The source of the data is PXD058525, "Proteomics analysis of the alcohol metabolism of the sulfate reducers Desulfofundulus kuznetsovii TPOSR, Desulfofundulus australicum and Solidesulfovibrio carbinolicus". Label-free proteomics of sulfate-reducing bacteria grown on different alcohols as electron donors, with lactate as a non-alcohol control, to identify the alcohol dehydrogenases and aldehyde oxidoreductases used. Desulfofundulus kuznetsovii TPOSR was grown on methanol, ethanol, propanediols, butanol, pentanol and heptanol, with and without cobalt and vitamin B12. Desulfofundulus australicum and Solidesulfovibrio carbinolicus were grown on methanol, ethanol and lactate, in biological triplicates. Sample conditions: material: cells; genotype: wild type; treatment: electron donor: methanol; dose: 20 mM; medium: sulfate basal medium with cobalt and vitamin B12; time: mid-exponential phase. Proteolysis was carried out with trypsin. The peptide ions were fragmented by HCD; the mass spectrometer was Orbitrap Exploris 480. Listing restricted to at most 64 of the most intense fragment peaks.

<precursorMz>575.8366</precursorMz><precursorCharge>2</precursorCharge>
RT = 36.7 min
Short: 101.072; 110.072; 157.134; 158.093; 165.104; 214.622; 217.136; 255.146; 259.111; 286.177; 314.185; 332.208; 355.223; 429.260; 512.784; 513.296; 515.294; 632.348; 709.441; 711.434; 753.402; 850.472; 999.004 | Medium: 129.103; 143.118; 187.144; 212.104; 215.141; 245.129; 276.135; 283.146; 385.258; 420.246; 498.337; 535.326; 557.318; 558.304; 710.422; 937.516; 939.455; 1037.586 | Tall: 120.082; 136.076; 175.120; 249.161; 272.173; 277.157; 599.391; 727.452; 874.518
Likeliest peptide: LYFQTLIPR
Confidence in the match: high, 99%
Other possibilities: none
Modified residues: none | Chemical formula: C56H87N13O13 | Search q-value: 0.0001 | Source protein: ParA family protein (C3Y92_00065, A0A4V0YQB5) | Protein positions: 207-215 | Measured neutral mass: 1149.659 Da | Order not shown by the fragments: none
Peak assignments:
101.07	imm. Q
120.08	imm. F
136.08	imm. Y
158.09	y_1-NH3
175.12	y_1
187.14	int. TL-CO
215.14	int. TL
249.16	a_2
255.15	y_2-NH3
272.17	y_2
276.14	int. FQ
277.16	b_2
355.22	y_6-H2O++
385.26	y_3
498.34	y_4
599.39	y_5
709.44	y_6-H2O
710.42	y_6-NH3
727.45	y_6
874.52	y_7
1037.59	y_8